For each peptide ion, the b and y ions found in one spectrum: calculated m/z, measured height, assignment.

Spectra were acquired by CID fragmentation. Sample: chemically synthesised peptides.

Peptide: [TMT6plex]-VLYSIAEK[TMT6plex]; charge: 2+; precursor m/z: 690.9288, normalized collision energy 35
329.239 19 b1
376.276 26 y1
442.323 20 b2
505.318 11 y2
576.355 26 y3
605.386 100 b3
692.418 1 b4
776.472 55 y5
805.502 10 b5
876.539 11 b6
939.535 28 y6
1005.582 18 b7
1052.619 28 y7

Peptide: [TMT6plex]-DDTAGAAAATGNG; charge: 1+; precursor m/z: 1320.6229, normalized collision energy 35
460.224 27 b2
561.263 14 y7
632.309 24 b4
689.321 37 y9
760.358 72 y10
831.405 94 b7
861.406 1 y11
902.442 100 b8
973.479 83 b9
1074.526 37 b10
1131.548 15 b11
1245.591 43 b12

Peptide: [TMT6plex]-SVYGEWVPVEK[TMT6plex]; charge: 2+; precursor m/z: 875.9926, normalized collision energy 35
317.202 5 b1
376.276 12 y1
416.271 9 b2
505.318 9 y2
579.334 9 b3
604.387 2 y3
636.355 5 b4
701.440 100 y4
765.398 26 b5
800.508 17 y5
951.477 33 b6
986.587 15 y6
1050.546 56 b7
1115.630 3 y7
1172.651 11 y8
1246.667 3 b9
1335.715 9 y9
1375.710 5 b10
1434.783 2 y10

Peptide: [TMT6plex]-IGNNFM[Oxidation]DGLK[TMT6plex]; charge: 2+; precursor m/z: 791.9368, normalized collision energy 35
343.254 6 b1
376.276 16 y1
400.276 2 b2
478.260 1 y6 2+
489.360 2 y2
514.319 4 b3
546.381 100 y3
628.362 5 b4
661.408 4 y4
775.430 6 b5
808.444 2 y5
922.465 2 b6
955.512 2 y6
1037.492 39 b7
1069.555 2 y7
1207.598 4 b9
1240.619 5 y9

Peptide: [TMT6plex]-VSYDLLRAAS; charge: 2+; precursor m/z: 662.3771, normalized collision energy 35
315.700 1 y6 2+
329.239 12 b1
404.225 3 y4
416.271 5 b2
517.309 3 y5
538.819 41 b7 2+
574.337 12 b8 2+
579.334 4 b3
609.856 50 b9 2+
630.393 94 y6
694.361 100 b4
745.420 5 y7
807.445 24 b5
908.484 6 y8
920.529 11 b6
995.516 33 y9

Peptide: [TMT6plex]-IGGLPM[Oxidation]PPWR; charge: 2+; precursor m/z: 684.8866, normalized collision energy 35
343.254 41 b1
361.198 1 y2
400.276 22 b2
457.297 34 b3
458.251 10 y3
513.763 2 y9 2+
555.304 32 y4
570.381 100 b4
667.434 10 b5
702.339 2 y5
799.392 53 y6
814.469 50 b6
911.522 2 b7
912.476 9 y7
969.497 17 y8
1008.575 3 b8
1026.519 59 y9
1194.654 7 b9

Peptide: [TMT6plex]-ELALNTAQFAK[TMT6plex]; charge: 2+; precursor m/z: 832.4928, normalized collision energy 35
359.213 55 b1
376.276 44 y1
447.313 42 y2
472.297 63 b2
543.334 100 b3
594.381 55 y3
656.418 74 b4
722.440 41 y4
793.477 52 y5
871.509 32 b6
894.525 49 y6
942.546 31 b7
1008.568 85 y7
1070.604 40 b8
1121.652 59 y8
1192.689 51 y9
1217.673 27 b9
1288.710 33 b10
1305.773 38 y10

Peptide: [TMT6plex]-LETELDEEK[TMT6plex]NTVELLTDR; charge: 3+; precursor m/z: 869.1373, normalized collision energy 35
290.146 1 y2
343.254 6 b1
373.706 2 y6 2+
391.194 3 y3
472.297 9 b2
473.764 3 y8 2+
504.278 3 y4
573.345 6 b3
617.362 16 y5
702.387 19 b4
709.414 29 y10 2+
746.404 8 y6
773.424 16 b9 2+
773.936 27 y11 2+
815.471 10 b5
830.446 23 b10 2+
838.457 99 y12 2+
845.473 8 y7
880.970 9 b11 2+
895.970 8 y13 2+
930.498 79 b6
946.520 6 y8
952.512 19 y14 2+
995.025 71 b13 2+
1017.034 6 y15 2+
1051.567 36 b14 2+
1059.541 16 b7
1060.563 14 y9
1067.557 25 y16 2+
1108.109 15 b15 2+
1132.079 21 y17 2+
1158.633 4 b16 2+
1188.583 37 b8
1216.146 100 b17 2+
1417.821 2 y10

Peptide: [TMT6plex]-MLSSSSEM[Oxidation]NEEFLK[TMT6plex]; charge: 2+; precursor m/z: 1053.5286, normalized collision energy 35
376.276 100 y1
474.295 50 b2
489.360 50 y2
561.327 50 b3
636.428 100 y3
765.471 100 y4
951.465 100 b7
1008.556 50 y6

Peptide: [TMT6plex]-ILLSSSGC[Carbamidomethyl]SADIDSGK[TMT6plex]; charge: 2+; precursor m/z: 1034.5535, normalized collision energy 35
343.254 47 b1
376.276 52 y1
433.297 24 y2
456.338 39 b2
520.329 79 y3
569.422 45 b3
591.287 16 y9 2+
619.798 8 y10 2+
635.356 35 y4
656.454 38 b4
663.314 11 y11 2+
706.830 16 y12 2+
743.486 25 b5
748.440 82 y5
750.346 8 y13 2+
806.888 10 y14 2+
830.518 47 b6
863.467 42 y6
887.540 24 b7
934.504 61 y7
1021.536 14 y8
1047.571 12 b8
1134.603 16 b9
1181.567 18 y9
1205.640 22 b10
1238.588 27 y10
1320.667 80 b11
1325.620 18 y11
1412.652 36 y12
1433.751 23 b12
1499.685 63 y13
1548.778 100 b13
1612.769 24 y14
1635.810 14 b14
1692.831 36 b15
1725.853 31 y15

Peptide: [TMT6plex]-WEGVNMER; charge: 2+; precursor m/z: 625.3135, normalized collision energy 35
175.119 2 y1
304.162 5 y2
416.250 63 b1
417.692 7 y7 2+
435.202 7 y3
545.292 76 b2
549.245 20 y4
602.314 39 b3
648.313 5 y5
701.382 49 b4
705.335 100 y6
815.425 76 b5
834.377 61 y7
946.465 39 b6
1075.508 93 b7

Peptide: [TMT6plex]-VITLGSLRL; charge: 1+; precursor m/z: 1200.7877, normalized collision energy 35
401.287 1 y3
442.323 24 b2
488.319 2 y4
543.370 37 b3
545.341 7 y5
656.454 35 b4
658.425 8 y6
713.476 38 b5
759.472 8 y7
800.508 54 b6
872.556 5 y8
913.592 37 b7
1069.693 100 b8

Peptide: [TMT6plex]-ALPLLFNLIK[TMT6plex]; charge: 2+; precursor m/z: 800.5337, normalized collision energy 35
301.207 31 b1
376.276 41 y1
414.291 55 b2
488.823 2 y6 2+
489.360 19 y2
511.344 3 b3
593.892 5 y8 2+
602.444 12 y3
624.428 16 b4
650.434 3 y9 2+
716.487 20 y4
737.512 28 b5
863.555 25 y5
884.581 11 b6
976.639 14 y6
998.624 11 b7
1089.723 3 y7
1111.708 18 b8
1186.776 100 y8
1224.792 27 b9
1299.860 12 y9